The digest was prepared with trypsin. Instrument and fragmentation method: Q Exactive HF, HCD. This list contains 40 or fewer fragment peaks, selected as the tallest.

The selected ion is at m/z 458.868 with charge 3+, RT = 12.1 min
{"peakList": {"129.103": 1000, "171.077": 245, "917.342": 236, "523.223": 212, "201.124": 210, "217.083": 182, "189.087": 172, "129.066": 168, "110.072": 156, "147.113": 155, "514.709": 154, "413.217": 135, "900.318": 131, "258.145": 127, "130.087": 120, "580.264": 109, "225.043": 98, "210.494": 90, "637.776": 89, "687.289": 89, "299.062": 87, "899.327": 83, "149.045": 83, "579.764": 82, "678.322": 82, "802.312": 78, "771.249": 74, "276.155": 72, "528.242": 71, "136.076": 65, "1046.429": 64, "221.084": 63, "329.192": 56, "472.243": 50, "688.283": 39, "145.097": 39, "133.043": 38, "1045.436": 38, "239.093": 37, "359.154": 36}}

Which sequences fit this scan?
TDIKDDC(cam)NHEK (0.99)

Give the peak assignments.
y1+: 147.113
y2+: 276.155
y3+: 413.217
y5+: 687.289
y6+: 802.312
y7+: 917.342
y8+: 1045.436
y8++: 523.223
y9++: 579.764
b2+: 217.083
y1-H2O+: 129.103
y1-NH3+: 130.087
y2-H2O+: 258.145
y7-H2O+: 899.327
y7-NH3+: 900.318
y8-NH3++: 514.709
a2+: 189.087
int(KDD): 359.154
int(DIKD): 472.243
imm H: 110.072
imm C(cam): 133.043
y9++ isotope: 580.264